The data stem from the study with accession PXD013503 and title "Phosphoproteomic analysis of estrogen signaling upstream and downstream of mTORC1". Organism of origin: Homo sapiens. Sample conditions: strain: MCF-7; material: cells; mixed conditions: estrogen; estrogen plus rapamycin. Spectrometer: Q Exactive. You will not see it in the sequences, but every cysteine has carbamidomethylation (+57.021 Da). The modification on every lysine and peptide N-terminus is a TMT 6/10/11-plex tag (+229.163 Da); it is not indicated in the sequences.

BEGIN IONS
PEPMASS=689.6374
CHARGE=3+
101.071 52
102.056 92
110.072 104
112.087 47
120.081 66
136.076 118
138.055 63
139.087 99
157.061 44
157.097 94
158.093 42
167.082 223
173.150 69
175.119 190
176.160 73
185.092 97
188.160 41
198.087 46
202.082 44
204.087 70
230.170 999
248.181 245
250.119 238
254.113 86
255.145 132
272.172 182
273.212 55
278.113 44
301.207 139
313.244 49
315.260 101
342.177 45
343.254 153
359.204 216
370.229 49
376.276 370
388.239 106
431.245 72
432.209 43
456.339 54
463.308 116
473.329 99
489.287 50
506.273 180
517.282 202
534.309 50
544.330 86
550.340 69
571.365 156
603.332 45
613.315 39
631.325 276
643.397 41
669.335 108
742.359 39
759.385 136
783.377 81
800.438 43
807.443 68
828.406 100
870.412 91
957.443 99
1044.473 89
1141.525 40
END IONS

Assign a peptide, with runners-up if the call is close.
ASENQS(ph)PSSSNYFSPR
Certainty: 0.98

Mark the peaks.
y1 175.119 | y2 272.172 | y3 359.204 | y4 506.273 | y5 669.335 | y6 783.377 | y7 870.412 | y8 957.443 | y9 1044.473 | y10 1141.525 | b1 301.207 | b2 388.239 | b3 517.282 | b4 631.325 | b5 759.385 | y1-NH3 158.093 | y2-NH3 255.145 | y3-NH3 342.177 | b2-H2O 370.229 | b4-H2O 613.315 | b5-NH3 742.359 | b6-H3PO4 828.406 | a1 273.212 | a3 489.287 | a4 603.332 | imm. Q 101.071 | imm. E 102.056 | imm. R-NH3 112.087 | imm. F 120.081 | imm. Y 136.076 | cleaved tag 230.170

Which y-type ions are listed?
y1, y2, y3, y4, y5, y6, y7, y8, y9 and y10.

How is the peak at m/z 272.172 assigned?
m/z 272.172 is due to y2, that is, the last 2 residues (PR), charge 1+.

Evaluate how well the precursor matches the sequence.
The theoretical value, m/z 689.6388, yields a relative error of -2.0 ppm.

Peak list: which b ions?
b1, b2, b3, b4 and b5.